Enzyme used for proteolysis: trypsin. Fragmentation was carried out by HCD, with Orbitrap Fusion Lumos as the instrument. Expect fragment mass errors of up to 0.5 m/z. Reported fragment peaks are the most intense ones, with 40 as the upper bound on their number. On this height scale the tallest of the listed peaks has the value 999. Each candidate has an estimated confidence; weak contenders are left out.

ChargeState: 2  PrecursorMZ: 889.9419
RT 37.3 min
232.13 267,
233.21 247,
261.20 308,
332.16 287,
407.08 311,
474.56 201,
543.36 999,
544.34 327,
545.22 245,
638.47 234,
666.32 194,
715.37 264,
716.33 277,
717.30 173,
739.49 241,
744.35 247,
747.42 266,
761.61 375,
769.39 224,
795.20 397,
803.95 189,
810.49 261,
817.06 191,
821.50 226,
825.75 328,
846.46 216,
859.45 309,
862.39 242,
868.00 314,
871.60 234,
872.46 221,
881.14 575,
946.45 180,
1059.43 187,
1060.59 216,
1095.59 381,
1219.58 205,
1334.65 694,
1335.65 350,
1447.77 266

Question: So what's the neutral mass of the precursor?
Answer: 1777.869 Da, where the mass equals 2 times (m/z − 1.00728).

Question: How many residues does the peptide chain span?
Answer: It contains 15 residues.

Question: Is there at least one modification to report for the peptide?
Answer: Modifications to report: none.

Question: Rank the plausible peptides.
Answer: FLAIDDNQDNLITMR
Conf.: near certain

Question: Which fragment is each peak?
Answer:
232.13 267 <none>,
233.21 247 <none>,
261.20 308 <b2>,
332.16 287 <b3>,
407.08 311 <y3>,
474.56 201 <none>,
543.36 999 <none>,
544.34 327 <none>,
545.22 245 <none>,
638.47 234 <none>,
666.32 194 <none>,
715.37 264 <y12-18(2+)>,
716.33 277 <none>,
717.30 173 <none>,
739.49 241 <none>,
744.35 247 <none>,
747.42 266 <y6>,
761.61 375 <none>,
769.39 224 <none>,
795.20 397 <none>,
803.95 189 <none>,
810.49 261 <none>,
817.06 191 <none>,
821.50 226 <none>,
825.75 328 <none>,
846.46 216 <none>,
859.45 309 <none>,
862.39 242 <y7>,
868.00 314 <none>,
871.60 234 <none>,
872.46 221 <none>,
881.14 575 <p-18(2+)>,
946.45 180 <none>,
1059.43 187 <none>,
1060.59 216 <none>,
1095.59 381 <none>,
1219.58 205 <y10>,
1334.65 694 <y11>,
1335.65 350 <y11 13C>,
1447.77 266 <y12>

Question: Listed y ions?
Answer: y3, y6, y7, y10, y11 and y12.